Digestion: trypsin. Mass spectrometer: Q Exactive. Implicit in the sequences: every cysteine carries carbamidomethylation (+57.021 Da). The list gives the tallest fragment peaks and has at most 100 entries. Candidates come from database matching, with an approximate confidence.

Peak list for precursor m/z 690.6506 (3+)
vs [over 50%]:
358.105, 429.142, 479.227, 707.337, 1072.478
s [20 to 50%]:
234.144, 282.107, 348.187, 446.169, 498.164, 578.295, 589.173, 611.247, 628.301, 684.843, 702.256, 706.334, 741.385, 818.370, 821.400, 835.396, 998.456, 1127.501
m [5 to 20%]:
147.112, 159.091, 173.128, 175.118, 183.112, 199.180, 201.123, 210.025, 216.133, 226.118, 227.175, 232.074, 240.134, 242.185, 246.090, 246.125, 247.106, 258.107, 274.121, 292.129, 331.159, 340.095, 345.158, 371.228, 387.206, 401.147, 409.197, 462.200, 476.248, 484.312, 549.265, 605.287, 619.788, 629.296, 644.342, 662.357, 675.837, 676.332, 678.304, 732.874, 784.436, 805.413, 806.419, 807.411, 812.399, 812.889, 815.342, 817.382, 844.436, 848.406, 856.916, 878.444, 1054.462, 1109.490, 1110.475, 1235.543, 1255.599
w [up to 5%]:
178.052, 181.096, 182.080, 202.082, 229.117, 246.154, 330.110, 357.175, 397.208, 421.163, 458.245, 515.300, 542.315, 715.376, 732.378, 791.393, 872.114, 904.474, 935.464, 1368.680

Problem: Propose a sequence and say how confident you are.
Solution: [Gln->pyro-Glu]-QDMACLLKEYQEVMNSK
P(correct): 0.99
Runners-up: n/a

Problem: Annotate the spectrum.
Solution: 147.112 is y1+; 199.180 is int(LL-CO); 201.123 is int(EV-CO); 202.082 is int(NS); 216.133 is y2-H2O+; 227.175 is int(LL); 229.117 is int(EV); 232.074 is int(AC); 234.144 is y2+; 242.185 is int(LK); 246.090 is int(MN); 246.125 is int(CL-CO); 258.107 is int(QE); 274.121 is int(CL); 292.129 is int(YQ); 330.110 is a3+; 331.159 is y3-NH3+; 340.095 is b3-H2O+; 345.158 is int(ACL); 348.187 is y3+; 357.175 is int(QEV); 358.105 is b3+; 371.228 is int(LKE); 387.206 is int(CLL); 401.147 is a4+; 409.197 is y7-H2O++; 429.142 is b4+; 458.245 is int(ACLL); 462.200 is y4-NH3+; 479.227 is y4+; 484.312 is int(LLKE); 515.300 is int(CLLK); 549.265 is int(KEYQ); 578.295 is y5+; 589.173 is b5+; 619.788 is y10-NH3++; 628.301 is y10++; 675.837 is y11-H2O++; 676.332 is y11-NH3++; 684.843 is y11++; 702.256 is b6+; 707.337 is y6+; 732.378 is y12-H2O++; 732.874 is y12-NH3++; 741.385 is y12++; 812.399 is y13-H2O++; 812.889 is y13-NH3++; 815.342 is b7+; 817.382 is y7-H2O+; 818.370 is y7-NH3+; 821.400 is y13++; 835.396 is y7+; 848.406 is y14-NH3++; 856.916 is y14++; 998.456 is y8+; 1054.462 is b9-H2O+; 1072.478 is b9+; 1109.490 is y9-H2O+; 1110.475 is y9-NH3+; 1127.501 is y9+; 1235.543 is b10+; 1255.599 is y10+; 1368.680 is y11+

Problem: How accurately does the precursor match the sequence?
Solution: Since the calculated m/z is 690.6495, the error works out to +1.5 ppm.

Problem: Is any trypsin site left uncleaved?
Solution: The peptide has 1, after K8.

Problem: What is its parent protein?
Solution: Keratin, type II cuticular Hb2 (KRT82, Q9NSB4, Homo sapiens), residues 394 to 410 (other genes whose proteins hold it: 6).

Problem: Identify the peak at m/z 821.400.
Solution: The identity of the m/z 821.400 peak is y13++: the last 13 residues (CLLKEYQEVMNSK), charge 2+.